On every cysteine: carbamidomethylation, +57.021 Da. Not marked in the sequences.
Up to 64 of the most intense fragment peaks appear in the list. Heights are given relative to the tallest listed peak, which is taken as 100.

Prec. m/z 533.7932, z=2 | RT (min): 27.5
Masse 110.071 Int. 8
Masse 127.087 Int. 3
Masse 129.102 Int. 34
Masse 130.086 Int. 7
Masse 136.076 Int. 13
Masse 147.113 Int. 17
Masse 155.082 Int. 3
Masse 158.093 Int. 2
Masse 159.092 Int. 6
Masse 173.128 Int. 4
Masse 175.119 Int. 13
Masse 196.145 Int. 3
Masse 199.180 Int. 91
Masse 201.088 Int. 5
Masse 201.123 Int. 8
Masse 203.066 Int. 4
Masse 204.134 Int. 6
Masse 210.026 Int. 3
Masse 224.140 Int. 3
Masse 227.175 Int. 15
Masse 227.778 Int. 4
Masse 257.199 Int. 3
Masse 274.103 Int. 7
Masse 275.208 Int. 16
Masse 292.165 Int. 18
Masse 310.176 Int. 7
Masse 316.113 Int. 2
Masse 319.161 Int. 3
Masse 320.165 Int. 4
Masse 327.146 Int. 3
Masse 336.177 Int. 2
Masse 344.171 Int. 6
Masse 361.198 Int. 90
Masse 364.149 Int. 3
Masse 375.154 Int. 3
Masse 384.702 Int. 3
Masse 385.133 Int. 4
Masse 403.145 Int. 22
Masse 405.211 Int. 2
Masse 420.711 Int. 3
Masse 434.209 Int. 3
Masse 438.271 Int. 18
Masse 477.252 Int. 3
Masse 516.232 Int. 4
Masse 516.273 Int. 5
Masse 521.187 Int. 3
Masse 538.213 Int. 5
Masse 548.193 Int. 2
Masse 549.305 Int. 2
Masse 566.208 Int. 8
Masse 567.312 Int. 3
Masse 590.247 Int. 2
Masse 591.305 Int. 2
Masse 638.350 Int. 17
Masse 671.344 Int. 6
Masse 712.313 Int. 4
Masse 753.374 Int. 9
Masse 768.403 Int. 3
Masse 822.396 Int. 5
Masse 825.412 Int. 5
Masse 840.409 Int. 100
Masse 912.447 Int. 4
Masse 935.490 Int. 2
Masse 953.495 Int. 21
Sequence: IISDAEYKK
Confidence: 99%
Alternative assignments: none found
Modified residues: none
Formula: C48H79N11O16
Calculated mass: 1065.5706 Da
Share of listed intensity explained: 66%
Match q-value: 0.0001
Source protein: Nebulette (Nebl, Q0II04)
Annotated peaks: 129.102 [y1-H2O] | 130.086 [y1-NH3] | 136.076 [imm Y] | 147.113 [y1] | 173.128 [int(IS-CO)] | 199.180 [a2] | 201.088 [int(AE)] | 201.123 [int(IS)] | 203.066 [int(SD)] | 227.175 [b2] | 257.199 [y2-H2O] | 274.103 [int(SDA)] | 275.208 [y2] | 292.165 [int(YK)] | 316.113 [int(DAE)] | 364.149 [int(AEY)] | 403.145 [int(SDAE)] | 420.711 [y7²⁺] | 438.271 [y3] | 477.252 [y8²⁺] | 549.305 [y4-H2O] | 567.312 [y4] | 638.350 [y5] | 753.374 [y6] | 822.396 [y7-H2O] | 840.409 [y7] | 935.490 [y8-H2O] | 953.495 [y8]

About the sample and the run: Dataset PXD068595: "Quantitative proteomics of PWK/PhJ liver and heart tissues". Taxon: Mus musculus. The sample: strain: PWK/PhJ; material: heart. Enzyme used for proteolysis: trypsin. Note that the data were acquired on Orbitrap Exploris 480 with HCD fragmentation.